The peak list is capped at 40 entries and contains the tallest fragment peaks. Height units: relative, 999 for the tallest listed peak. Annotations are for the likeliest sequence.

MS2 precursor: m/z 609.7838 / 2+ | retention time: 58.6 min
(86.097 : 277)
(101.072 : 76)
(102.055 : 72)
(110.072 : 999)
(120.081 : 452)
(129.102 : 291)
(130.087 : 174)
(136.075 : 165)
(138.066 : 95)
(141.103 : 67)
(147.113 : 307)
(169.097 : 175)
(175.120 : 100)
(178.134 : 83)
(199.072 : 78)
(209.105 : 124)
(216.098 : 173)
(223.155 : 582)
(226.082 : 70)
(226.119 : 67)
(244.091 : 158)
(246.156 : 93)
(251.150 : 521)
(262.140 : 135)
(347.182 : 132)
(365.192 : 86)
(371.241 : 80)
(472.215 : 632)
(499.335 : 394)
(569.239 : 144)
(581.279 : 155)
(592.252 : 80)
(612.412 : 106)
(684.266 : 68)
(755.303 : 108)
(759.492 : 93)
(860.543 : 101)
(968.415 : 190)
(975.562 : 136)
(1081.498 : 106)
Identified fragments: y1 at 147.113, y2 at 262.140, y4 at 569.239, y5 at 684.266, y6 at 755.303, y8 at 968.415, y9 at 1081.498, b2 at 251.150, b3 at 365.192, y1-H2O at 129.102, y1-NH3 at 130.087, b3-H2O at 347.182, a2 at 223.155, immonium L/I at 86.097, immonium H at 110.072, immonium F at 120.081
Best candidate: HLNVADC[+57.0215]FDK (0.99)
Theoretical neutral mass: 1217.5499 Da; Matched intensity: 58%; Backbone bonds with an ion: 8 of 9; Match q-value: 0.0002; Source protein: Large ribosomal subunit protein mL62 (mrpl-58, Q95QC2); Measured neutral mass: 1217.553 Da; Order not shown by the fragments: C7-F8

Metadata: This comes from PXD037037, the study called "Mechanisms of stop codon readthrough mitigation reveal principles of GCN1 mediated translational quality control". The study covers Caenorhabditis elegans and Homo sapiens. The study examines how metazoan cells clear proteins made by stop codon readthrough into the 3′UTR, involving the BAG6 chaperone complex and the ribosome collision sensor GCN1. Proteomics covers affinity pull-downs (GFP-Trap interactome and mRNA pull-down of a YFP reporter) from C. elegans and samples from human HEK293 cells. The digestion used trypsin. How were the spectra acquired? On Q Exactive HF, using HCD.